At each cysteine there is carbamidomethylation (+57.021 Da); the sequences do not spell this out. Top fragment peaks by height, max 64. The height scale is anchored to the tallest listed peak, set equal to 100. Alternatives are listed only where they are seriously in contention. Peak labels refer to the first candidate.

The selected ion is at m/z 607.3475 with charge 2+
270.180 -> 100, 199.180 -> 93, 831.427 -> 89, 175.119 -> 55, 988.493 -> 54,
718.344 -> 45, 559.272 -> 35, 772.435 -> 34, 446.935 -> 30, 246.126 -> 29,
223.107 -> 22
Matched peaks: y1 +R at 175.119 | y7 at 718.344 | y8 +L at 831.427 | b3 +VGL at 270.180
ID: VGLILSGANVDR (good)
Elemental formula: C52H92N16O17
Precursor mass error: -1.8 ppm
Protein: Tryptophan synthase beta chain-like PALP domain-containing protein (PA0851, Q9I590)
Taxon: Pseudomonas aeruginosa
Neutral mass: 1212.680 Da
Residues the ladder does not order: V1-L3, S6-D11

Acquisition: Sample origin: Pseudomonas aeruginosa PAO1. Sample conditions: material: cells; medium: M9 minimal medium; time: 16 h (mid-log phase). The digest was prepared with trypsin. Run on Q Exactive.